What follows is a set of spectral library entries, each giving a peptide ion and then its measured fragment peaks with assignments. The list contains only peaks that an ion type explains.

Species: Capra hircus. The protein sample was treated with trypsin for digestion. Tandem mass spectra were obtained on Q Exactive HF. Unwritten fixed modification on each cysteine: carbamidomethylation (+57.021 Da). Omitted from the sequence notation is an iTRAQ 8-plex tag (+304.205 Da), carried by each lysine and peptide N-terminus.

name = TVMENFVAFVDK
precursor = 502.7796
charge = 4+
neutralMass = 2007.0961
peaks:
102.055 <179> = immonium E
104.053 <526> = immonium M
406.256 <437> = b1
451.318 <908> = y1
487.316 <294> = b2-H2O
505.325 <671> = b2
566.342 <730> = y2
636.365 <339> = b3
665.412 <197> = y3
765.417 <270> = b4
879.453 <999> = b5
1026.520 <320> = b6
//
Match confidence: secure, 99%

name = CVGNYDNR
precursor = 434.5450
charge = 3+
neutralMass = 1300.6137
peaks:
112.087 <127> = immonium R-NH3
133.043 <526> = immonium C(cam)
136.076 <492> = immonium Y
175.119 <817> = y1
272.136 <278> = y2-NH3
289.162 <999> = y2
404.187 <162> = y3
437.247 <210> = a1
465.239 <795> = b1
567.256 <187> = y4
681.301 <127> = y5
721.298 <193> = y6-NH3
738.318 <269> = y6
//
Match confidence: secure, 99%